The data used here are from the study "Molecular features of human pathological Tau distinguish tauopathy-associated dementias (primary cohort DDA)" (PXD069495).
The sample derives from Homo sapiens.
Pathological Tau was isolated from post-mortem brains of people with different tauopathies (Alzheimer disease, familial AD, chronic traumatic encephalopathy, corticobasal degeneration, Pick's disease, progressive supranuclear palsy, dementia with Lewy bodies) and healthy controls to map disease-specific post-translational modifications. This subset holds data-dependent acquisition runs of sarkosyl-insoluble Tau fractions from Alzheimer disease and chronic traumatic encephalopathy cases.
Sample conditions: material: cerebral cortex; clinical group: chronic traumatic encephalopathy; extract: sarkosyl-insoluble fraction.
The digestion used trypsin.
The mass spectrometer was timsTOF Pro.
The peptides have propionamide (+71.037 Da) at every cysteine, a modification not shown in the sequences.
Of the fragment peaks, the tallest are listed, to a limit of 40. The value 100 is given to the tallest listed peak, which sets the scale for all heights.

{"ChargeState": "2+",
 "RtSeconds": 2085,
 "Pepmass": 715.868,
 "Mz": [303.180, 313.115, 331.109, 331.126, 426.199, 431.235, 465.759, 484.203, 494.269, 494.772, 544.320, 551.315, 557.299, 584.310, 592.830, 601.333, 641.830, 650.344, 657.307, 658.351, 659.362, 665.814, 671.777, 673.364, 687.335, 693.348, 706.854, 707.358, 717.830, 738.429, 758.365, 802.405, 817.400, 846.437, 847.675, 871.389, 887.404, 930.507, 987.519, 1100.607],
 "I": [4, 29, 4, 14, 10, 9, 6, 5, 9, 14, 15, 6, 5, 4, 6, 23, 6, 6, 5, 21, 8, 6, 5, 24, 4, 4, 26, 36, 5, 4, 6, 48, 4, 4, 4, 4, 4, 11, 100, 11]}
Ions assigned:
  303.18 y2 +QR
  431.24 y3 +Q
  544.32 y4 +I
  673.36 y5 +E
  802.41 y6 +E
  930.51 y7 +K
  465.76 y7++
  987.52 y8 +G
  494.27 y8++
  1100.61 y9 +I
  601.33 y10++ +T
  658.35 y11++ +N
  331.13 b3 +DNT
  758.37 b7
  887.40 b8 +E
  313.12 b3-H2O
  426.20 b4-H2O
  484.20 b5-NH3
  706.85 p-H2O++
  707.36 p-NH3++
Proposed sequence: DNTIGKEEIQQR
Estimated confidence: secure
Modifications: none
Calculated monoisotopic mass: 1429.7161 Da
Intensity explained: 79%
Backbone bonds with an ion: 10 of 11
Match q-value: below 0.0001
Observed mass: 1429.721 Da
Order taken from the database: Q11-R12